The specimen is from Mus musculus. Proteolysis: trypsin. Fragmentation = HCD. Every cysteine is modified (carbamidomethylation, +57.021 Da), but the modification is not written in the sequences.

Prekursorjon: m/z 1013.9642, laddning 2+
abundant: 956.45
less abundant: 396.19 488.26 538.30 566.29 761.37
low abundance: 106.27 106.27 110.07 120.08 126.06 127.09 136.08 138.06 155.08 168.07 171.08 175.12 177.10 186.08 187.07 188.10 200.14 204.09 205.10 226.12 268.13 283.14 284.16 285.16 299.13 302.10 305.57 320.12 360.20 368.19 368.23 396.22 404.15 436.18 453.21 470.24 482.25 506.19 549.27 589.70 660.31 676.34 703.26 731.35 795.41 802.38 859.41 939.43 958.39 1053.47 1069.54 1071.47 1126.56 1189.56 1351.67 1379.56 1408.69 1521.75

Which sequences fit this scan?
1. GFDGEP[Oxidation]GPQGIPGAAGDQGQR (0.90)

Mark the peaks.
  956.45 y_10+
  566.29 int P[Oxidation]GPQGI
  761.37 y_16++
  488.26 y_4+
  396.19 int P[Oxidation]GPQ
  1126.56 y_12+
  453.21 int P[Oxidation]GPQG
  171.08 int P[Oxidation]G
  1521.75 y_16+
  226.12 int PQ
  1071.47 b_11+
  396.22 int PQGI
  660.31 y_6+
  731.35 y_7+
  175.12 y_1+
  120.08 imm. F
  177.10 a_2+
  283.14 int GPQ
  676.34 y_14++
  1351.67 y_14+
  802.38 y_8+
  1069.54 y_11+
  360.20 y_3+
  127.09 int GP-CO
  859.41 y_9+
  155.08 int GP
  939.43 y_10-NH3+
  1053.47 b_11-H2O+
  302.10 int DGE
  320.12 b_3+
  205.10 b_2+
  958.39 b_10+
  1408.69 y_15+
  187.07 int GE
  268.13 int P[Oxidation]GP
  506.19 b_5+

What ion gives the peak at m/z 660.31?
Ion y_6+ is the peak at m/z 660.31: the last 6 residues (GDQGQR), charge 1+.